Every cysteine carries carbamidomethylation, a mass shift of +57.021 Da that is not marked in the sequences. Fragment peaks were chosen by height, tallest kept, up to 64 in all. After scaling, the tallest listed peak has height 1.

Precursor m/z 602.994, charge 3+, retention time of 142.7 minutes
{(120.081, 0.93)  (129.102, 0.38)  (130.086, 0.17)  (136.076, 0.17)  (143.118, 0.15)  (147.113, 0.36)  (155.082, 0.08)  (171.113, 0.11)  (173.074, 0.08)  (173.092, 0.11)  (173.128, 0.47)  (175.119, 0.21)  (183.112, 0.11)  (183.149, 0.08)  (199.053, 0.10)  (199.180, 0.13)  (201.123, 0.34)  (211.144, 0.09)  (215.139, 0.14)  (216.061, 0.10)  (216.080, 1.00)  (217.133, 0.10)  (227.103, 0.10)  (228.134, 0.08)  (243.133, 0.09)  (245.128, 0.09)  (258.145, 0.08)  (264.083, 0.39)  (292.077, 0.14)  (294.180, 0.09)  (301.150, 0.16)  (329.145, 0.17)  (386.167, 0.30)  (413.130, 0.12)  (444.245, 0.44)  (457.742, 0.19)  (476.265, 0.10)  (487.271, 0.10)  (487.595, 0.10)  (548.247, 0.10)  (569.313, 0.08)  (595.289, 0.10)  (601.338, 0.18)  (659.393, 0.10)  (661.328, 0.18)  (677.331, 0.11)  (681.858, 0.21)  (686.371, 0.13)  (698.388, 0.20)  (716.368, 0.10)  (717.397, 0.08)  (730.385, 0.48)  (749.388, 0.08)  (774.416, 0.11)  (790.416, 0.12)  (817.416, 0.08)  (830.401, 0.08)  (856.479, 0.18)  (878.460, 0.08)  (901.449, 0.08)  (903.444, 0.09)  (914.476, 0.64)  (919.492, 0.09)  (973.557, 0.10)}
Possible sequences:
* ISFPPEYPFKPPM[+15.9949]IK | 0.90
PTMs: oxidation on M13
Formula: C89H131N17O21S
Theoretical neutral mass: 1805.9426 Da
Bonds covered: 6 of 14
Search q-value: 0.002
Protein: Ubiquitin/ISG15-conjugating enzyme E2 L6 (UBE2L6, O14933)
Residues: 55-69
Protein's organism: Homo sapiens
Measured neutral mass: 1805.960 Da
Order taken from the database: I1-S2, P5-Y7, P8-K10, P11-I14
Identified fragments: 120.081 is F immonium, 129.102 is y1-18, 130.086 is y1-17, 136.076 is Y immonium, 147.113 is y1, 173.128 is a2, 183.112 is b2-18, 201.123 is b2, 601.338 is y5, 681.858 is y11^2, 698.388 is y12-64^2, 730.385 is y12^2, 973.557 is y8

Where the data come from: Sample source (organism): Homo sapiens. Proteins were proteolysed with trypsin. These are HCD spectra.